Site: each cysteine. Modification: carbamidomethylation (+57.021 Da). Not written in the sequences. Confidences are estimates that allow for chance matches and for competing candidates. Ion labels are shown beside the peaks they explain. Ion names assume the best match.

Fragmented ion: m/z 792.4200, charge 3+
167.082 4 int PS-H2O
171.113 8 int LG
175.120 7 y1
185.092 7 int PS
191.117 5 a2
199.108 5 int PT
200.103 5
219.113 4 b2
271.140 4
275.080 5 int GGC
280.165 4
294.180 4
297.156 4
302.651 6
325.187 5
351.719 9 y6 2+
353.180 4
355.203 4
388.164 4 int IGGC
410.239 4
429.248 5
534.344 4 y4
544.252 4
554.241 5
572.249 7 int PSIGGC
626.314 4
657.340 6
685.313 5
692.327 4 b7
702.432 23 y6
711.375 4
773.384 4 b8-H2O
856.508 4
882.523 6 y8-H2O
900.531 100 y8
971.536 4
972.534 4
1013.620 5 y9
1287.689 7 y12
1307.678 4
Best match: AFSESLGVPSIGGCIPTPAFVIR (strong)
Chemical formula: C108H171N27O31S
Backbone bonds with an ion: 8 of 22
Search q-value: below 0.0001
Order not shown by the fragments: A1-F2, S3-G7, V8-I11, G12-C14, P16-T17, P18-A19, F20-I22

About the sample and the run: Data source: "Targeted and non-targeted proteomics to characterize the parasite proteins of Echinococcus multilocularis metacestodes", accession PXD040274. Species sampled: Echinococcus multilocularis. Conditions of this sample: material: metacestode vesicle tissue; method: nanoLC C18, Q Exactive, data-dependent label-free. Proteolysis: trypsin. How were the ions fragmented? By HCD.